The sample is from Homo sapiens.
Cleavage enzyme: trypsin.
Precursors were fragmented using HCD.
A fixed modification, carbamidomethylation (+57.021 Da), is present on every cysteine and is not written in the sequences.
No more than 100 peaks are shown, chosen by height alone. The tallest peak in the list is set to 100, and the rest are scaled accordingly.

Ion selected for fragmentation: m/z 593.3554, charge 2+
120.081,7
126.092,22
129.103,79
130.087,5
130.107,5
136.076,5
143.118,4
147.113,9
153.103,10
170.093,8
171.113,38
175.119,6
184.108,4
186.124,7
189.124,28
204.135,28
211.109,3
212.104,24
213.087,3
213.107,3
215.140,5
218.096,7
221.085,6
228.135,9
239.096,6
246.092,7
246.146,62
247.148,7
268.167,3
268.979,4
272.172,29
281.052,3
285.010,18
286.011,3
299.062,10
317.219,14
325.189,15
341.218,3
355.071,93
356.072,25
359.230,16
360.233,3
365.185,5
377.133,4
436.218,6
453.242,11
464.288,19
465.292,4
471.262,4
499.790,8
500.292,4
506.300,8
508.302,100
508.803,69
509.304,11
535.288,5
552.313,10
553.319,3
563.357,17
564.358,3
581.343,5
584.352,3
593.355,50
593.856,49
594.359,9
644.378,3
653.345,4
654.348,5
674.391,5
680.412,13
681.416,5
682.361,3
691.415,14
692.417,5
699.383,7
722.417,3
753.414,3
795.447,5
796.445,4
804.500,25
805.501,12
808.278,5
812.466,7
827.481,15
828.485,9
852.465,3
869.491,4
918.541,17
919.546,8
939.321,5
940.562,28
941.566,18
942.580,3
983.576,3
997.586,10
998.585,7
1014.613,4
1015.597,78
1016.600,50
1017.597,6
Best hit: [Acetyl]-KPNLQVFLGK, 99%
Molecular formula: C56H92N14O14 | Calculated monoisotopic mass: 1184.6917 Da | Intensity explained: 57% | Cleavages seen: 9 of 9 | Taxon: Homo sapiens | Neutral mass: 1184.696 Da | Order not fixed by the main ion series: none
Assignments:
* 120.081 = immonium F
* 129.103 = y1-H2O
* 130.087 = y1-NH3
* 130.107 = y1-H2O 13C
* 143.118 = a1
* 147.113 = y1
* 171.113 = b1
* 186.124 = y2-H2O
* 204.135 = y2
* 268.167 = b2
* 317.219 = y3
* 325.189 = internal-PNL
* 341.218 = internal-LQV
* 365.185 = b3-NH3
* 464.288 = y4
* 465.292 = y4 13C
* 499.790 = y9-NH3++
* 500.292 = y9-NH3++ 13C
* 508.302 = y9++
* 508.803 = y9++ 13C
* 509.304 = y9++ 13C2
* 552.313 = internal-PNLQV
* 553.319 = internal-PNLQV 13C
* 563.357 = y5
* 564.358 = y5 13C
* 584.352 = p-H2O++
* 593.355 = p++
* 593.856 = p++ 13C
* 594.359 = p++ 13C2
* 674.391 = y6-NH3
* 691.415 = y6
* 692.417 = y6 13C
* 699.383 = internal-PNLQVF
* 722.417 = b6
* 804.500 = y7
* 805.501 = y7 13C
* 852.465 = b7-NH3
* 869.491 = b7
* 918.541 = y8
* 919.546 = y8 13C
* 1015.597 = y9
* 1016.600 = y9 13C
* 1017.597 = y9 13C2